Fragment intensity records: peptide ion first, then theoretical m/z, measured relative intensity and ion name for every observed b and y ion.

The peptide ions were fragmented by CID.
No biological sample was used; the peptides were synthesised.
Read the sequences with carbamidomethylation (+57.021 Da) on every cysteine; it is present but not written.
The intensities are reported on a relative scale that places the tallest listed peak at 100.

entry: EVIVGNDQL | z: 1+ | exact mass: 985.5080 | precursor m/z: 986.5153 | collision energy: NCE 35
342.202 / 3 (b3)
375.187 / 2 (y3)
441.271 / 5 (b4)
489.230 / 4 (y4)
498.292 / 4 (b5)
546.252 / 40 (y5)
612.335 / 6 (b6)
645.320 / 100 (y6)
727.362 / 18 (b7)
758.404 / 59 (y7)
855.421 / 34 (b8)

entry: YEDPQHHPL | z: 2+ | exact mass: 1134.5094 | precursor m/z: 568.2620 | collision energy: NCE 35
229.155 / 37 (y2)
293.113 / 24 (b2)
364.696 / 69 (y6²⁺)
366.214 / 10 (y3)
408.140 / 50 (b3)
422.209 / 100 (y7²⁺)
454.188 / 3 (b7²⁺)
486.730 / 8 (y8²⁺)
502.715 / 5 (b8²⁺)
503.272 / 16 (y4)
505.193 / 1 (b4)
631.331 / 3 (y5)
633.251 / 4 (b5)
728.384 / 93 (y6)
770.310 / 8 (b6)
843.411 / 33 (y7)
907.369 / 51 (b7)
972.453 / 2 (y8)

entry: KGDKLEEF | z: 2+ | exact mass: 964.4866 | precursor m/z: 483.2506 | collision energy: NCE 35
166.086 / 45 (y1)
186.124 / 4 (b2)
215.126 / 2 (b4²⁺)
295.129 / 10 (y2)
301.151 / 17 (b3)
336.190 / 14 (b6²⁺)
390.692 / 7 (y6²⁺)
400.711 / 49 (b7²⁺)
419.203 / 2 (y7²⁺)
424.171 / 7 (y3)
429.246 / 17 (b4)
537.255 / 4 (y4)
542.330 / 13 (b5)
665.350 / 13 (y5)
671.372 / 45 (b6)
780.377 / 10 (y6)
800.415 / 48 (b7)
837.399 / 100 (y7)

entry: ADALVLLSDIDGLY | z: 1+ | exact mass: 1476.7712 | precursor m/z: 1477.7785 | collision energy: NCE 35
583.345 / 4 (b6)
696.429 / 9 (b7)
782.357 / 1 (y7)
783.461 / 6 (b8)
895.441 / 3 (y8)
898.488 / 12 (b9)
1008.525 / 4 (y9)
1011.572 / 21 (b10)
1126.599 / 7 (b11)
1183.620 / 32 (b12)
1296.705 / 100 (b13)
1406.741 / 2 (y13)

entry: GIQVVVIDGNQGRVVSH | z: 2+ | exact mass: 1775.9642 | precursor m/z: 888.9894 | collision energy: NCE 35
299.171 / 12 (b3)
342.177 / 5 (y3)
398.240 / 19 (b4)
441.246 / 4 (y4)
477.249 / 1 (y9²⁺)
497.308 / 24 (b5)
534.763 / 1 (y10²⁺)
591.305 / 2 (y11²⁺)
596.377 / 27 (b6)
597.347 / 14 (y5)
640.839 / 6 (y12²⁺)
654.368 / 16 (y6)
668.870 / 4 (b13²⁺)
690.373 / 8 (y13²⁺)
709.461 / 20 (b7)
718.404 / 6 (b14²⁺)
739.907 / 7 (y14²⁺)
767.939 / 2 (b15²⁺)
782.427 / 8 (y7)
803.937 / 6 (y15²⁺)
811.455 / 7 (b16²⁺)
824.488 / 11 (b8)
860.479 / 2 (y16²⁺)
881.509 / 8 (b9)
896.470 / 5 (y8)
953.491 / 100 (y9)
995.552 / 2 (b10)
1068.518 / 59 (y10)
1123.611 / 4 (b11)
1180.632 / 2 (b12)
1181.602 / 54 (y11)
1280.671 / 45 (y12)
1336.733 / 10 (b13)
1379.739 / 18 (y13)
1435.802 / 11 (b14)
1478.807 / 4 (y14)
1534.870 / 47 (b15)
1621.902 / 19 (b16)

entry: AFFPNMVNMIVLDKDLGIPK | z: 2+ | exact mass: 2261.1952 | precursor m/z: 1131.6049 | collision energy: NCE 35
357.250 / 1 (y3)
366.181 / 1 (b3)
414.271 / 6 (y4)
527.355 / 20 (y5)
549.332 / 2 (y10²⁺)
577.277 / 1 (b5)
642.382 / 10 (y6)
671.394 / 2 (y12²⁺)
708.317 / 6 (b6)
728.416 / 2 (y13²⁺)
770.477 / 15 (y7)
777.950 / 2 (y14²⁺)
807.386 / 7 (b7)
843.470 / 6 (y15²⁺)
868.431 / 2 (b15²⁺)
885.504 / 18 (y8)
900.492 / 5 (y16²⁺)
921.429 / 2 (b8)
924.973 / 3 (b16²⁺)
949.018 / 100 (y17²⁺)
953.484 / 6 (b17²⁺)
998.588 / 32 (y9)
1010.026 / 5 (b18²⁺)
1022.552 / 47 (y18²⁺)
1052.469 / 8 (b9)
1058.552 / 6 (b19²⁺)
1096.086 / 7 (y19²⁺)
1097.656 / 30 (y10)
1165.553 / 9 (b10)
1210.741 / 16 (y11)
1264.622 / 12 (b11)
1341.781 / 11 (y12)
1377.706 / 7 (b12)
1455.824 / 33 (y13)
1492.733 / 7 (b13)
1554.892 / 16 (y14)
1620.828 / 2 (b14)
1685.933 / 3 (y15)
1735.855 / 14 (b15)
1799.976 / 3 (y16)
1848.939 / 4 (b16)
1897.029 / 6 (y17)
1905.960 / 2 (b17)

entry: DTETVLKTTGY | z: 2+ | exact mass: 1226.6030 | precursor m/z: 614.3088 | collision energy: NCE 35
182.081 / 4 (y1)
217.082 / 2 (b2)
239.103 / 10 (y2)
340.150 / 5 (y3)
346.124 / 3 (b3)
441.198 / 9 (y4)
447.172 / 10 (b4)
506.271 / 4 (y9²⁺)
523.772 / 6 (b10²⁺)
546.241 / 25 (b5)
556.795 / 2 (y10²⁺)
569.293 / 47 (y5)
659.325 / 22 (b6)
682.377 / 100 (y6)
781.445 / 19 (y7)
787.420 / 5 (b7)
882.493 / 18 (y8)
888.467 / 9 (b8)
989.515 / 17 (b9)
1011.536 / 5 (y9)
1046.536 / 11 (b10)

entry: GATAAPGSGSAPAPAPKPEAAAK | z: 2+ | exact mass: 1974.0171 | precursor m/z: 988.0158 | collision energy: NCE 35
360.224 / 4 (y4)
372.188 / 2 (b5)
469.241 / 1 (b6)
586.320 / 9 (y6)
613.294 / 4 (b8)
653.362 / 2 (y14²⁺)
753.899 / 5 (y17²⁺)
757.348 / 1 (b10)
802.426 / 100 (y18²⁺)
811.467 / 19 (y8)
828.385 / 5 (b11)
837.944 / 13 (y19²⁺)
882.504 / 9 (y9)
923.987 / 9 (y21²⁺)
925.437 / 3 (b12)
959.505 / 1 (y22²⁺)
979.557 / 51 (y10)
1050.594 / 3 (y11)
1147.647 / 59 (y12)
1164.564 / 5 (b15)
1218.684 / 6 (y13)
1305.716 / 6 (y14)
1362.738 / 8 (y15)
1389.712 / 2 (b17)
1449.770 / 2 (y16)
1506.791 / 3 (y17)
1603.844 / 53 (y18)
1615.807 / 2 (b19)
1674.881 / 4 (y19)
1757.882 / 3 (b21)